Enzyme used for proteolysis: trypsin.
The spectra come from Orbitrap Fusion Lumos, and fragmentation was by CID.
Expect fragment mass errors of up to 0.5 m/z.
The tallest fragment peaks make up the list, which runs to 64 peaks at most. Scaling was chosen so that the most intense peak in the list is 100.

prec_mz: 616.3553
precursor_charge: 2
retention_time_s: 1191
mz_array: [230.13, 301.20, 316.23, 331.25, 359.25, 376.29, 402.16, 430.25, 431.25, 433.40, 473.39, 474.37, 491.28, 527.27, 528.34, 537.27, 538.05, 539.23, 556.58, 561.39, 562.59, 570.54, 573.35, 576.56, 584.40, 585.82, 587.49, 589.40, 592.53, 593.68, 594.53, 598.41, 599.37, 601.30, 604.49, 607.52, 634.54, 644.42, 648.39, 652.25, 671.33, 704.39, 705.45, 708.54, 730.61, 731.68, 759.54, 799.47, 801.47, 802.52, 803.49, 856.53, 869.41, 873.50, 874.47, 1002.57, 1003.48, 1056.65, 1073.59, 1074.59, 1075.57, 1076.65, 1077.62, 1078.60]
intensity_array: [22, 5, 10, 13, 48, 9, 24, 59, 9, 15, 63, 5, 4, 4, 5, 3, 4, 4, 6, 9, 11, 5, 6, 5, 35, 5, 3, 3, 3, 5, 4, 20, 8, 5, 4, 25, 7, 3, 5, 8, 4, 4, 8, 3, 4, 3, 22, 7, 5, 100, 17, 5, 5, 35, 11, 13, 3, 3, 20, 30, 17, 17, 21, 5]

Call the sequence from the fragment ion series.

The precursor at m/z 616.3553 with charge 2+ has a neutral mass of 1230.696 Da.

y ladder, read from the C-terminal end, beginning with water plus a proton (19.018):
y1 376.29: +357.27 = K(+229.16)
y2 433.40: +57.11 = G
y3 561.39: +127.99 = Q
y4 648.39: +87.00 = S
y5 705.45: +57.06 = G
y6 802.52: +97.07 = P
y7 873.50: +70.98 = A
The last y ion falls 358.20 short of MH+, which corresponds to E with the terminal +229.16

The b series is read from the N-terminus and starts from a proton (1.007):
b1 359.25: +358.24 = E with the terminal +229.16
b2 430.25: +71.00 = A
b3 527.27: +97.02 = P
b4 584.40: +57.13 = G
b5 671.33: +86.93 = S
b6 799.47: +128.14 = Q
Subtract the last b ion from the whole peptide (MH+, less water): 414.22 = a gap (could be G + K(+229.16), in either order)

We match the spectrum to [TMT6plex]-EAPGSQGK[TMT6plex], calculated mass 1230.697 Da.

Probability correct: 0.99
Labelled peaks:
802.52	y6
430.25	b2
359.25	b1
584.40	b4
873.50	y7
607.52	precursor-H2O^2+
402.16	a2 or y6^2+
803.49	y6 M+1
433.40	y2
331.25	a1
874.47	y7 M+1
376.29	y1
561.39	y3
431.25	b2 M+1
705.45	y5
799.47	b6
648.39	y4
527.27	b3
671.33	b5